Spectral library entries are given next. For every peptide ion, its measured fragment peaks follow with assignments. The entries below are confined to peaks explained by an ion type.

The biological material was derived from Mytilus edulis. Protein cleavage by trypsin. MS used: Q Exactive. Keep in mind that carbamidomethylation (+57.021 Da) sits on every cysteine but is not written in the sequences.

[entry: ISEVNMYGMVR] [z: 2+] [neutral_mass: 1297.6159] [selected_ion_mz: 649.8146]
|| m/z || I(rel) (%) || Annotation ||
|| 102.055 || 28.93 || immonium E ||
|| 136.075 || 41.26 || immonium Y ||
|| 173.128 || 15.86 || a2 ||
|| 175.119 || 28.44 || y1 ||
|| 183.112 || 39.43 || b2-H2O ||
|| 189.087 || 7.81 || int(SE-CO) ||
|| 199.070 || 4.32 || int(SE-H2O) ||
|| 201.123 || 22.60 || b2 ||
|| 214.119 || 3.47 || int(VN) ||
|| 217.082 || 19.51 || int(SE) ||
|| 246.092 || 4.25 || int(NM) ||
|| 257.159 || 9.04 || y2-NH3 ||
|| 274.187 || 3.25 || y2 ||
|| 312.154 || 38.33 || b3-H2O ||
|| 330.166 || 10.65 || b3 ||
|| 405.227 || 3.74 || y3 ||
|| 462.249 || 34.84 || y4 ||
|| 625.312 || 50.10 || y5 ||
|| 756.351 || 36.50 || y6 ||
|| 853.369 || 4.98 || y7-NH3 ||
|| 870.394 || 100.00 || y7 ||
|| 969.462 || 46.12 || y8 ||
|| 1080.494 || 7.21 || y9-H2O ||
|| 1098.509 || 29.20 || y9 ||
|| 1167.526 || 3.22 || y10-H2O ||
|| 1185.534 || 59.18 || y10 ||
//
Posterior probability: 99%

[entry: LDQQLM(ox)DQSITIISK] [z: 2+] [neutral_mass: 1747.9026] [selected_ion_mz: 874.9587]
|| m/z || I(rel) (%) || Annotation ||
|| 129.102 || 69.69 || y1-H2O ||
|| 130.086 || 22.55 || y1-NH3 ||
|| 147.112 || 24.58 || y1 ||
|| 201.122 || 16.33 || a2 ||
|| 216.133 || 16.31 || y2-H2O ||
|| 229.117 || 21.35 || b2 ||
|| 234.145 || 100.00 || y2 ||
|| 244.092 || 25.27 || int(DQ) ||
|| 257.123 || 17.48 || int(QQ) ||
|| 347.227 || 79.48 || y3 ||
|| 357.174 || 33.93 || b3 ||
|| 415.252 || 15.72 || int(SITI) ||
|| 460.308 || 23.25 || y4 ||
|| 485.232 || 67.97 || b4 ||
|| 561.356 || 73.01 || y5 ||
|| 674.440 || 18.37 || y6 ||
|| 761.474 || 24.99 || y7 ||
|| 1004.553 || 73.90 || y9 ||
|| 1087.597 || 20.36 || y10-CH4SO ||
|| 1151.585 || 74.14 || y10 ||
|| 1264.667 || 22.86 || y11 ||
//
Posterior probability: 99%

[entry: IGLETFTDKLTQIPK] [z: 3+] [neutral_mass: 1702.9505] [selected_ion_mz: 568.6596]
|| m/z || I(rel) (%) || Annotation ||
|| 120.081 || 18.66 || immonium F ||
|| 129.102 || 31.49 || y1-H2O ||
|| 130.086 || 8.97 || y1-NH3 ||
|| 143.118 || 23.51 || a2 ||
|| 147.113 || 20.20 || y1 ||
|| 171.113 || 27.22 || b2 ||
|| 215.138 || 11.07 || int(LT) ||
|| 221.128 || 10.33 || int(TF-CO) ||
|| 226.155 || 17.63 || y2-H2O ||
|| 230.112 || 3.32 || int(TQ) ||
|| 242.149 || 3.28 || int(QI) ||
|| 243.133 || 8.47 || int(LE) ||
|| 244.165 || 100.00 || y2 ||
|| 249.123 || 3.41 || int(TF) ||
|| 343.197 || 7.07 || int(LTQ) ||
|| 357.249 || 6.81 || y3 ||
|| 586.352 || 7.62 || y5 ||
|| 646.366 || 9.91 || y11^2 ||
|| 646.862 || 10.00 || y11^2 13C ||
|| 699.434 || 10.41 || y6 ||
|| 701.875 || 5.76 || y12-H2O^2 ||
|| 710.885 || 6.29 || y12^2 ||
|| 795.938 || 15.45 || y14^2 ||
|| 827.535 || 6.14 || y7 ||
|| 942.561 || 8.98 || y8 ||
|| 987.516 || 2.96 || b9-H2O ||
|| 1005.527 || 8.24 || b9 ||
|| 1043.608 || 13.79 || y9 ||
|| 1190.674 || 7.54 || y10 ||
|| 1291.720 || 8.65 || y11 ||
|| 1347.715 || 7.43 || b12 ||
//
Posterior probability: 99%

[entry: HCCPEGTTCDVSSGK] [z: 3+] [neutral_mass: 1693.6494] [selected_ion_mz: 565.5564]
|| m/z || I(rel) (%) || Annotation ||
|| 129.102 || 49.40 || y1-H2O ||
|| 130.086 || 17.29 || y1-NH3 ||
|| 133.042 || 14.39 || immonium C(cam) ||
|| 147.112 || 27.58 || y1 ||
|| 186.122 || 9.09 || y2-H2O ||
|| 187.107 || 15.88 || y2-NH3 ||
|| 199.107 || 9.00 || int(PE-CO) ||
|| 204.134 || 27.90 || y2 ||
|| 227.102 || 20.21 || int(PE) ||
|| 276.065 || 14.08 || int(CD) ||
|| 291.165 || 41.62 || y3 ||
|| 298.096 || 46.11 || b2 ||
|| 321.067 || 10.54 || int(CC) ||
|| 360.187 || 6.62 || y4-H2O ||
|| 375.132 || 9.23 || int(CDV) ||
|| 377.113 || 8.02 || int(TCD) ||
|| 378.197 || 64.61 || y4 ||
|| 440.115 || 31.08 || b3-H2O ||
|| 458.126 || 100.00 || b3 ||
|| 463.166 || 12.01 || b8-H2O^2 ||
|| 477.265 || 31.65 || y5 ||
|| 592.291 || 59.34 || y6 ||
|| 684.222 || 34.21 || b5 ||
|| 690.286 || 13.96 || y13-H2O^2 ||
|| 735.295 || 6.52 || y7-NH3 ||
|| 741.244 || 24.44 || b6 ||
|| 752.320 || 61.38 || y7 ||
|| 824.286 || 15.63 || b7-H2O ||
|| 842.288 || 9.51 || b7 ||
|| 853.368 || 38.88 || y8 ||
|| 993.424 || 4.84 || y10-H2O ||
|| 1011.440 || 12.60 || y10 ||
//
Posterior probability: 99%